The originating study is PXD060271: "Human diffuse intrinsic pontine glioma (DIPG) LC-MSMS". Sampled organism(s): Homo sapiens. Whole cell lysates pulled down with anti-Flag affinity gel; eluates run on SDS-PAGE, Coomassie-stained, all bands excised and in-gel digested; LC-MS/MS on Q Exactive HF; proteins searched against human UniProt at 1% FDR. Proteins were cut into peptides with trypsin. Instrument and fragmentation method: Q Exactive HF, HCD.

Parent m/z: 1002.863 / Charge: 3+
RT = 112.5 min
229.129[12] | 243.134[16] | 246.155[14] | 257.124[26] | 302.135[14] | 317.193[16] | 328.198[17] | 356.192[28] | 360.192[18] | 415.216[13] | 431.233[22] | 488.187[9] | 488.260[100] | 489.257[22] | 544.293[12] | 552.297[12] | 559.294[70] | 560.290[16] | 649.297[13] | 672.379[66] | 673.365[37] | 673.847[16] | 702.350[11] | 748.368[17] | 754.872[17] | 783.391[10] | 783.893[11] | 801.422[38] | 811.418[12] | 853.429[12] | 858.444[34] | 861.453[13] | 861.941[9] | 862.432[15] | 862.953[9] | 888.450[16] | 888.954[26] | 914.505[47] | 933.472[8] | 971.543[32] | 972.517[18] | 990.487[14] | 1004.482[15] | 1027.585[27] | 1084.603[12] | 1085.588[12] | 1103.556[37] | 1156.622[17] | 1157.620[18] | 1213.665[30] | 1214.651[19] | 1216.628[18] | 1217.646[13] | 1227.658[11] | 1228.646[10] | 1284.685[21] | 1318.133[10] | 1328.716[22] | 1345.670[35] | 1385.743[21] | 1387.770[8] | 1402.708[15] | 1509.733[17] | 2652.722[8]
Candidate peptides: {"VGAGAPVYM[Oxidation]AAVLEYLTAE[Carbamidomethyl]ILELAGNAAR": 0.70}
Precursor neutral mass: 3005.567 Da
What each peak is:
229.129[12] <y2-NH3> | 243.134[16] <internal LE> | 246.155[14] <y2> | 257.124[26] <internal NAA> | 302.135[14] <?> | 317.193[16] <y3> | 328.198[17] <a5> | 356.192[28] <b5> | 360.192[18] <internal PVY> | 415.216[13] <?> | 431.233[22] <y4> | 488.187[9] <?> | 488.260[100] <y5> | 489.257[22] <?> | 544.293[12] <?> | 552.297[12] <?> | 559.294[70] <y6> | 560.290[16] <?> | 649.297[13] <internal PVYM[Oxidation]AA> | 672.379[66] <y7> | 673.365[37] <?> | 673.847[16] <?> | 702.350[11] <?> | 748.368[17] <?> | 754.872[17] <?> | 783.391[10] <?> | 783.893[11] <?> | 801.422[38] <y8> | 811.418[12] <?> | 853.429[12] <?> | 858.444[34] <?> | 861.453[13] <?> | 861.941[9] <?> | 862.432[15] <?> | 862.953[9] <?> | 888.450[16] <?> | 888.954[26] <?> | 914.505[47] <y9> | 933.472[8] <?> | 971.543[32] <?> | 972.517[18] <?> | 990.487[14] <?> | 1004.482[15] <b11> | 1027.585[27] <y10> | 1084.603[12] <?> | 1085.588[12] <?> | 1103.556[37] <b12> | 1156.622[17] <?> | 1157.620[18] <?> | 1213.665[30] <y11> | 1214.651[19] <?> | 1216.628[18] <b13> | 1217.646[13] <?> | 1227.658[11] <?> | 1228.646[10] <?> | 1284.685[21] <y12> | 1318.133[10] <?> | 1328.716[22] <?> | 1345.670[35] <b14> | 1385.743[21] <y13> | 1387.770[8] <?> | 1402.708[15] <?> | 1509.733[17] <?> | 2652.722[8] <?>